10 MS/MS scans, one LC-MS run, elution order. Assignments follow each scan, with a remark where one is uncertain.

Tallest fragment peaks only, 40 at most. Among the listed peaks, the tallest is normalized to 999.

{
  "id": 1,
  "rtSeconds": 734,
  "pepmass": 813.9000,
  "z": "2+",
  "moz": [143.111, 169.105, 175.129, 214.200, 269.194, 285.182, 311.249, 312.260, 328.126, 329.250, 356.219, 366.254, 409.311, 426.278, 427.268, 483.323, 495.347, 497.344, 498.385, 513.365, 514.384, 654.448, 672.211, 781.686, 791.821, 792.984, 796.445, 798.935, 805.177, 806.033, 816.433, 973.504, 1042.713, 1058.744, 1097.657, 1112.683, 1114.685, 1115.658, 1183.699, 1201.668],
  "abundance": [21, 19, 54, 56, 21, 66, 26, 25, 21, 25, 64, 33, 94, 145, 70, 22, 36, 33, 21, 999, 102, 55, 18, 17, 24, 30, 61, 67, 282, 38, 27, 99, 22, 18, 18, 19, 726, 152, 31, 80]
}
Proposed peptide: AAAAAAARGSNSDSPPGR
Posterior probability: 60%
Close rivals: -
Identified fragments: none made

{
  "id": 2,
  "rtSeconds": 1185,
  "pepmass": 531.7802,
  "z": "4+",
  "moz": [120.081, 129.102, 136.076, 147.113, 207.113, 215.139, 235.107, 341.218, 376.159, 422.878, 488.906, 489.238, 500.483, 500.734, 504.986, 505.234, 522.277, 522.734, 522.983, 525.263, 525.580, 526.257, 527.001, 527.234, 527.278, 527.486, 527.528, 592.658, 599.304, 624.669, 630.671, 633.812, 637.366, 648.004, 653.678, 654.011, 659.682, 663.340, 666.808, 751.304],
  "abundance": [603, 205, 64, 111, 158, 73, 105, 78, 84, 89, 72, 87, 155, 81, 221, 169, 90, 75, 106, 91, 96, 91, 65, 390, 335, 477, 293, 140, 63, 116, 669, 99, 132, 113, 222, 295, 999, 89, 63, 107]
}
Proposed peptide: FSNLNTHKIIHTGEKPC[Carbamidomethyl]K
Posterior probability: 60%
Close rivals: -
Identified fragments: 120.081 -> immonium F, 129.102 -> y1-H2O, 147.113 -> y1, 207.113 -> a2, 235.107 -> b2, 527.278 -> parent-H2O++++, 527.528 -> parent-NH3++++, 592.658 -> y15+++, 630.671 -> y16+++, 659.682 -> y17+++

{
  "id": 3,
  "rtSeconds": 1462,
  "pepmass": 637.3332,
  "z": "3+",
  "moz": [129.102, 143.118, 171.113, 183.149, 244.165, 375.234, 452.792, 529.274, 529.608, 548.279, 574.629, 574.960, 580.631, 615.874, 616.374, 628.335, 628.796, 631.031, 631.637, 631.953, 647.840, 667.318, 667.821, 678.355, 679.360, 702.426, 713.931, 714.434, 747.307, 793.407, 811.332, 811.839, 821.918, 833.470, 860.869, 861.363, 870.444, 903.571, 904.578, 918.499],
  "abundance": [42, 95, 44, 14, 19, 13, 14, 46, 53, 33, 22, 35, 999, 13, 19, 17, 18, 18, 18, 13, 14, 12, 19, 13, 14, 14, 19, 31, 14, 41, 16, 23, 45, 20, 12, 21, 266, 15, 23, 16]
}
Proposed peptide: AVPGPGHYNVSEAQKISR
Posterior probability: 90%
Close rivals: -
Share of listed intensity explained: 72%
Identified fragments: 143.118 -> a2, 171.113 -> b2, 375.234 -> y3, 548.279 -> y15+++, 580.631 -> y16+++, 647.840 -> y11++, 702.426 -> y6, 793.407 -> y14++, 821.918 -> y15++, 870.444 -> y16++, 918.499 -> y8

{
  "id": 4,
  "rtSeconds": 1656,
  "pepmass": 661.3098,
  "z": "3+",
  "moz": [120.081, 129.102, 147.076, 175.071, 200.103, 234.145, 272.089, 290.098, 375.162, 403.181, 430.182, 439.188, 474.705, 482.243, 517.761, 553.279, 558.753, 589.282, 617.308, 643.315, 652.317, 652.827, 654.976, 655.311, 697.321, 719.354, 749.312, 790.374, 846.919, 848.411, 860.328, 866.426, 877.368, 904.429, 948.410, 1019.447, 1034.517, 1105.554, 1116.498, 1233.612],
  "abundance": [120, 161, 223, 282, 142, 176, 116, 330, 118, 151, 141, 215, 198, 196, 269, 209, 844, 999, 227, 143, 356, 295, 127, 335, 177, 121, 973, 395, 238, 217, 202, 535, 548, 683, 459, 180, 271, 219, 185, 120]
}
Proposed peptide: SSDLSKTFPAAQC[Carbamidomethyl]PEESK
Posterior probability: 99%
Close rivals: -
Share of listed intensity explained: 91%
Identified fragments: 120.081 -> immonium F, 129.102 -> y1-H2O, 147.076 -> a2, 175.071 -> b2, 200.103 -> internal AQ, 234.145 -> y2, 272.089 -> b3-H2O, 290.098 -> b3, 375.162 -> y6++, 403.181 -> b4, 430.182 -> y7-H2O++, 439.188 -> y7++, 474.705 -> y8++, 482.243 -> b9++, 517.761 -> b10++, 553.279 -> b11++, 558.753 -> y10++, 589.282 -> y5, 617.308 -> b12++, 655.311 -> parent-H2O+++, 697.321 -> b13++, 719.354 -> b7, 749.312 -> y6, 790.374 -> y14++, 846.919 -> y15++, 848.411 -> b8-H2O, 866.426 -> b8, 877.368 -> y7, 904.429 -> y16++, 948.410 -> y8, 1019.447 -> y9, 1034.517 -> b10, 1105.554 -> b11, 1116.498 -> y10, 1233.612 -> b12

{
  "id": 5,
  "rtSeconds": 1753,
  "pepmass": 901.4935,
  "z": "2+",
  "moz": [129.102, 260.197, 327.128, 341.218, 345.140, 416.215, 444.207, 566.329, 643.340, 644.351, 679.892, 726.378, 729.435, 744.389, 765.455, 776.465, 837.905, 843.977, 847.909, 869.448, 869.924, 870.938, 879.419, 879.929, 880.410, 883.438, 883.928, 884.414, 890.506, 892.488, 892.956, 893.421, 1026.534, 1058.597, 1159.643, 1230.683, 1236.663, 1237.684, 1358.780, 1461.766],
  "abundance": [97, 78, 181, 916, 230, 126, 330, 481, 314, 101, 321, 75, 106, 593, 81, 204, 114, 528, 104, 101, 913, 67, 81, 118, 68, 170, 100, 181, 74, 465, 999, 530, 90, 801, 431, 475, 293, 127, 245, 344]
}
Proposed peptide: DGTAVKATPANPLPQPPK
Posterior probability: 99%
Close rivals: -
Share of listed intensity explained: 65%
Identified fragments: 129.102 -> y1-H2O, 327.128 -> b4-H2O, 341.218 -> y3, 345.140 -> b4, 416.215 -> a5, 444.207 -> b5, 566.329 -> y5, 643.340 -> b7, 679.892 -> y13++, 726.378 -> b8-H2O, 744.389 -> b8, 776.465 -> y7, 843.977 -> y17++, 890.506 -> y8, 892.488 -> parent-H2O++, 1058.597 -> y10, 1159.643 -> y11, 1230.683 -> y12, 1236.663 -> b13, 1358.780 -> y13, 1461.766 -> b15

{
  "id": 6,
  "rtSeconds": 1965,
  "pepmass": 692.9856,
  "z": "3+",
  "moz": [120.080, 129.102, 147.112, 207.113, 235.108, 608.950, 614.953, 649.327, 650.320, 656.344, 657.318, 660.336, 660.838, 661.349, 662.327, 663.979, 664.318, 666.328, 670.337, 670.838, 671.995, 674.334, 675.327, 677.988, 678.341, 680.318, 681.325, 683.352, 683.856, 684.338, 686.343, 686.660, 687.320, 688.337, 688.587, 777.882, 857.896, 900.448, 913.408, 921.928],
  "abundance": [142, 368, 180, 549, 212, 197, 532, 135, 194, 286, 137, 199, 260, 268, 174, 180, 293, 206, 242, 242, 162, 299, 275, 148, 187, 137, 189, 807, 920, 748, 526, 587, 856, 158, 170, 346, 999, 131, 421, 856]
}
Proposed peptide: SFQC[Carbamidomethyl]NESGKAFNC[Carbamidomethyl]SSLLK
Posterior probability: 90%
Close rivals: -
Share of listed intensity explained: 39%
Identified fragments: 120.080 -> immonium F, 129.102 -> y1-H2O, 147.112 -> y1, 207.113 -> a2, 235.108 -> b2, 614.953 -> y16+++, 656.344 -> y12++, 663.979 -> y17+++, 664.318 -> y17+++ 13C, 777.882 -> y14++, 857.896 -> y15++, 913.408 -> y16-NH3++, 921.928 -> y16++

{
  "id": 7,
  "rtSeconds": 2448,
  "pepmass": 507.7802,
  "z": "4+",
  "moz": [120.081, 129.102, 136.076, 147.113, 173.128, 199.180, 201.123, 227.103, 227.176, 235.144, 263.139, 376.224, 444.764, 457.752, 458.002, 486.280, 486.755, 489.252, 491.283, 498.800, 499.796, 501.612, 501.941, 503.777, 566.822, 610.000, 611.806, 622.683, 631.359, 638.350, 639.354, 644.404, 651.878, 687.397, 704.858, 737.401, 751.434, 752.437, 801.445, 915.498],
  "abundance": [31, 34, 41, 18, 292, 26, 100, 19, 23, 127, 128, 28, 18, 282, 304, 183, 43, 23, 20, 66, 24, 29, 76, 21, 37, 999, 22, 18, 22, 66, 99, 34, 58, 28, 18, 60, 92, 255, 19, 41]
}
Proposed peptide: SLPEKPDISDYPKLLANK
Posterior probability: 90%
Close rivals: -
Share of listed intensity explained: 59%
Identified fragments: 129.102 -> y1-H2O, 136.076 -> immonium Y, 147.113 -> y1, 173.128 -> a2, 199.180 -> internal LL-CO, 201.123 -> b2, 227.103 -> internal PE, 227.176 -> internal LL, 457.752 -> y16++++, 458.002 -> y16++++ 13C, 610.000 -> y16+++, 631.359 -> y11++, 737.401 -> y13++, 801.445 -> y14++

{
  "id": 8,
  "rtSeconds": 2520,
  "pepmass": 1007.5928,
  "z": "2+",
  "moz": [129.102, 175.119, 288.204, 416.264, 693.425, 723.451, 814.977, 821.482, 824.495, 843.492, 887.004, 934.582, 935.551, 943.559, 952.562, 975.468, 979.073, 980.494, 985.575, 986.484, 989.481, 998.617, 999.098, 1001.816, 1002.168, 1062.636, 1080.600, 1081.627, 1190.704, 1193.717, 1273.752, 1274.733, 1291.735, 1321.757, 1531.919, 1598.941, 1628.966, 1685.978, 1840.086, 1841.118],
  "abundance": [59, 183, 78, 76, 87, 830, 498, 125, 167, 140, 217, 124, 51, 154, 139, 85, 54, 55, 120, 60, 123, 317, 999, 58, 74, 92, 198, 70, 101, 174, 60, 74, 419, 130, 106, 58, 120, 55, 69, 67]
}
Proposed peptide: KLSGPPLQLQQTPPLQLR
Posterior probability: 99%
Close rivals: -
Share of listed intensity explained: 81%
Identified fragments: 175.119 -> y1, 288.204 -> y2, 416.264 -> y3, 693.425 -> b7, 723.451 -> y6, 814.977 -> y14++, 821.482 -> b8, 824.495 -> y7, 843.492 -> y15++, 887.004 -> y16++, 934.582 -> b9, 943.559 -> y17++, 952.562 -> y8, 999.098 -> parent-NH3++, 1062.636 -> b10, 1080.600 -> y9, 1190.704 -> b11, 1193.717 -> y10, 1274.733 -> b12-NH3, 1291.735 -> b12, 1321.757 -> y11, 1531.919 -> y13, 1598.941 -> b15, 1628.966 -> y14, 1685.978 -> y15, 1840.086 -> b17

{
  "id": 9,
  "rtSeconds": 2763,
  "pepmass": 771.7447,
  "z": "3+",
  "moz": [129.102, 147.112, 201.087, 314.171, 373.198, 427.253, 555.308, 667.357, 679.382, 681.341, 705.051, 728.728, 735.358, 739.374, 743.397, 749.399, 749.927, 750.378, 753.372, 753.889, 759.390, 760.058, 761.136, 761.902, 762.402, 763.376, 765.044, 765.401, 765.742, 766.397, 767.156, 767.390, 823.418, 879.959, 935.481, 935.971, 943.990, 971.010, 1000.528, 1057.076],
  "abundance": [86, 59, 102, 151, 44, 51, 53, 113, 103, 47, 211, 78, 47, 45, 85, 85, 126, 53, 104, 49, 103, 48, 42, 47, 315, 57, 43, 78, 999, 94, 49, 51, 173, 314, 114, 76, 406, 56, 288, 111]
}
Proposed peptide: EALLQLQKLC[Carbamidomethyl]C[Carbamidomethyl]QWLRPEK
Posterior probability: 90%
Close rivals: -
Share of listed intensity explained: 68%
Identified fragments: 129.102 -> y1-H2O, 147.112 -> y1, 201.087 -> b2, 314.171 -> b3, 427.253 -> b4, 555.308 -> b5, 667.357 -> y15+++, 705.051 -> y16+++, 728.728 -> y17+++, 750.378 -> y11-H2O++, 759.390 -> y11++, 765.742 -> parent-H2O+++, 823.418 -> y12++, 879.959 -> y13++, 935.481 -> y14-NH3++, 943.990 -> y14++, 971.010 -> b15++, 1000.528 -> y15++, 1057.076 -> y16++

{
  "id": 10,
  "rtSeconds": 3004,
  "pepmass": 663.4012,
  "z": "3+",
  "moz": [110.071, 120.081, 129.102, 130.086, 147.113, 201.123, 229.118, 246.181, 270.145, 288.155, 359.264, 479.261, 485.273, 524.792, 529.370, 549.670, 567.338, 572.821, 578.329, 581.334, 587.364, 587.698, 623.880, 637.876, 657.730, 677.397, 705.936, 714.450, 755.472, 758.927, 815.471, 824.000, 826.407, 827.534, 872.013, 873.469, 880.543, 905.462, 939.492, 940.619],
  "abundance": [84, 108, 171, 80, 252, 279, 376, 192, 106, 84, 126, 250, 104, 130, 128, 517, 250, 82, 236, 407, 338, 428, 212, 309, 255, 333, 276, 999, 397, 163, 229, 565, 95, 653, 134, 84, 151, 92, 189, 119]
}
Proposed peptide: DIIHVVKDQLIGQGIIVK
Posterior probability: 99%
Close rivals: -
Share of listed intensity explained: 88%
Identified fragments: 110.071 -> immonium H, 129.102 -> y1-H2O, 130.086 -> y1-NH3, 147.113 -> y1, 201.123 -> a2, 229.118 -> b2, 246.181 -> y2, 359.264 -> y3, 479.261 -> b4, 485.273 -> internal KDQL, 524.792 -> b9++, 529.370 -> y5, 549.670 -> y15+++, 572.821 -> b10-NH3++, 578.329 -> b5, 581.334 -> b10++, 587.364 -> y16+++, 587.698 -> y16+++ 13C, 637.876 -> b11++, 657.730 -> parent-NH3+++, 677.397 -> b6, 705.936 -> y13++, 714.450 -> y7, 755.472 -> y14++, 758.927 -> b14++, 815.471 -> b15++, 824.000 -> y15++, 827.534 -> y8, 872.013 -> b16++, 880.543 -> y16++, 940.619 -> y9

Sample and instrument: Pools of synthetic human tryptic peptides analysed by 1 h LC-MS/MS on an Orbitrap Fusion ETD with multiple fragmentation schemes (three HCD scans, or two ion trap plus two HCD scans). Experimental condition: run type: standard. MS2 fragmentation method: HCD. The sample consists of synthetic peptides.